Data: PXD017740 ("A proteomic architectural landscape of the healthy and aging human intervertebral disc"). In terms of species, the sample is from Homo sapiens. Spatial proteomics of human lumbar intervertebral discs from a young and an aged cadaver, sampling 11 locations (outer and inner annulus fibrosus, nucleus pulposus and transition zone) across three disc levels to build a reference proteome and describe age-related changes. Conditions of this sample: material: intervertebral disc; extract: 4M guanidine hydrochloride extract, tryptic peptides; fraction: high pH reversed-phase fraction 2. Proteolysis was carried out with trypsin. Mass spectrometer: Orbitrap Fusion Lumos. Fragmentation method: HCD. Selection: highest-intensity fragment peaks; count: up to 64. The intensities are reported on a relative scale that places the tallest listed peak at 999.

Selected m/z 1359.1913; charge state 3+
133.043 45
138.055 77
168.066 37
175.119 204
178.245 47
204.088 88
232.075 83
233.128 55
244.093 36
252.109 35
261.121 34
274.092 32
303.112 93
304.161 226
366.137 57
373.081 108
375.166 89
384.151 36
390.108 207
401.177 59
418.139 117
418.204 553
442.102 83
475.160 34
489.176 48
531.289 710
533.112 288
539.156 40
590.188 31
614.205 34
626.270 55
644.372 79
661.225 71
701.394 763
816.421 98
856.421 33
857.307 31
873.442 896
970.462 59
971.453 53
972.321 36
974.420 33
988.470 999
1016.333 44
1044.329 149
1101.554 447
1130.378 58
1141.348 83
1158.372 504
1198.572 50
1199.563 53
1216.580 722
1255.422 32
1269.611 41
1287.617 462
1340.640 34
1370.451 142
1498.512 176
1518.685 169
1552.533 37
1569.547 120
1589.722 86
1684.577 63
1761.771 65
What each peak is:
* 133.043 = a1
* 175.119 = y1
* 232.075 = int. AC(cam)
* 244.093 = int. DQ
* 252.109 = int. HN
* 303.112 = int. AC(cam)A
* 304.161 = y2
* 373.081 = b3-NH3
* 390.108 = b3
* 401.177 = y3-NH3
* 418.139 = int. DAC(cam)A
* 418.204 = y3
* 531.289 = y4
* 533.112 = b4-NH3
* 644.372 = y5
* 701.394 = y6
* 816.421 = y7
* 856.421 = y8-NH3
* 873.442 = y8
* 970.462 = y9-H2O
* 974.420 = y19 2+
* 988.470 = y9
* 1016.333 = a8
* 1044.329 = b8
* 1101.554 = y10
* 1130.378 = a9
* 1141.348 = b9-NH3
* 1158.372 = b9
* 1198.572 = y11-H2O
* 1199.563 = y11-NH3
* 1216.580 = y11
* 1255.422 = b10
* 1269.611 = y12-H2O
* 1287.617 = y12
* 1340.640 = y13-H2O
* 1370.451 = b11
* 1498.512 = b12
* 1518.685 = y14
* 1552.533 = b13-NH3
* 1569.547 = b13
* 1589.722 = y15
* 1684.577 = b14
* 1761.771 = y17
Suggested sequence: C(cam)DNC(cam)PYN(-nh3)HNPDQADTDNNGEGDAC(cam)AADIDGDGILNER (prob. 55%); or C(cam)DN(-nh3)C(cam)PYNHNPDQADTDNNGEGDAC(cam)AADIDGDGILNER (prob. 15%); or anything else (prob. 30%)
The doubt is over which residue is modified.
Precursor neutral mass: 4074.552 Da